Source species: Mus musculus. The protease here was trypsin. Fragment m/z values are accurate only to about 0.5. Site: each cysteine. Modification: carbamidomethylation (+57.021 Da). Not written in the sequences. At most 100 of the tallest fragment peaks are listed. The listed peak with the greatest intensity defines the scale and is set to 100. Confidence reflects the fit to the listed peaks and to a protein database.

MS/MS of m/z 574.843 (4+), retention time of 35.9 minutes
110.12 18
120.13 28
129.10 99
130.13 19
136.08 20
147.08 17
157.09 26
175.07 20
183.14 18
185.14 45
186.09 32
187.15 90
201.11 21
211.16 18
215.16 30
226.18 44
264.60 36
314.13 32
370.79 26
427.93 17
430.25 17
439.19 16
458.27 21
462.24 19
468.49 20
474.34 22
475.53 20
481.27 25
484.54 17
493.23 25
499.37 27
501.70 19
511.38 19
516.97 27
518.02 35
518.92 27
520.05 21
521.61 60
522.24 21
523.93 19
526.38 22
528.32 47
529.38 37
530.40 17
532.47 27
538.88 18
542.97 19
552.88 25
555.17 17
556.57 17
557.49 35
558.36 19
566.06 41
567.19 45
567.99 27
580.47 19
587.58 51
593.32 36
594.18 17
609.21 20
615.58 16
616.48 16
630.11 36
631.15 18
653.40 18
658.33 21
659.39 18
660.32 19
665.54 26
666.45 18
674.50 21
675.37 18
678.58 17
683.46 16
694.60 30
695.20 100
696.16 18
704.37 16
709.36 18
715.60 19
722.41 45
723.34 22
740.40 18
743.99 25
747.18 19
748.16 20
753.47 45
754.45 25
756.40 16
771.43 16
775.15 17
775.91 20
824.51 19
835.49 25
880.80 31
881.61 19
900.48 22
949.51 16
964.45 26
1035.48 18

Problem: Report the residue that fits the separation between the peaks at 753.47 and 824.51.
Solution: The two peaks differ by 71.04; this matches alanine (A), residue mass 71.04.

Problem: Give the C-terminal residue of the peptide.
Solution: Arginine [R].

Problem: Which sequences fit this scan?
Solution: TIPPKPAVSSGKPLVAPKPAANR
ID confidence: 99%
Other contenders: none close

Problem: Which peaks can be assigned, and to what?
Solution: 175.07 [y1] | 187.15 [a2] | 215.16 [b2] | 528.32 [y5] | 567.19 [y11^2] | 587.58 [y18^3] | 747.18 [y15^2] | 753.47 [y7] | 754.45 [y7 isotope] | 824.51 [y8] | 880.80 [y18^2] | 1035.48 [b11]

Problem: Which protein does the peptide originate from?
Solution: SH3 domain-containing protein 19 (Sh3d19, Q91X43), residues 41 to 63.